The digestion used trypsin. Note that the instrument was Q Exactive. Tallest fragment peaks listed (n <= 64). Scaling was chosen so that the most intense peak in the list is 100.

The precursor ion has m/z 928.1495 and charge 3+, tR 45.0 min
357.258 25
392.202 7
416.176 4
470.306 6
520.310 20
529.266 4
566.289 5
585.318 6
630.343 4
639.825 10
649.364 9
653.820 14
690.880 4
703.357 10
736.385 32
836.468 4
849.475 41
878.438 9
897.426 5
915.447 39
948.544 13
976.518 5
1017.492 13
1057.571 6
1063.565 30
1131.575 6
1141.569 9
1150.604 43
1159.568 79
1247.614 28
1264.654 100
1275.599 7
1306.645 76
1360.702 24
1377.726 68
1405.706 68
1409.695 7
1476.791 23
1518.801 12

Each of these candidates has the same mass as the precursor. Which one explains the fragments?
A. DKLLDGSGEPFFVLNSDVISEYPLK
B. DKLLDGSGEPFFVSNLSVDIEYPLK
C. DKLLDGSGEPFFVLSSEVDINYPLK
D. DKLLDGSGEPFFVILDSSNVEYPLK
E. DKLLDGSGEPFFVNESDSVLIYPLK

A
Match counts for b and y ions: 19 for A, 14 for B, 13 for C, 14 for D and 11 for E.

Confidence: confident, 99%
Identified fragments:
520.310 → y4
649.364 → y5
736.385 → y6
849.475 → y7
948.544 → y8
1063.565 → y9
1150.604 → y10
1264.654 → y11
1377.726 → y12
1476.791 → y13
470.306 → b4
585.318 → b5
915.447 → b9
1159.568 → b11
1306.645 → b12
653.820 → b12++
1405.706 → b13
703.357 → b13++
1518.801 → b14
1247.614 → y11-NH3
1360.702 → y12-NH3
897.426 → b9-H2O
1141.569 → b11-H2O
1131.575 → a11
416.176 → int. NSDV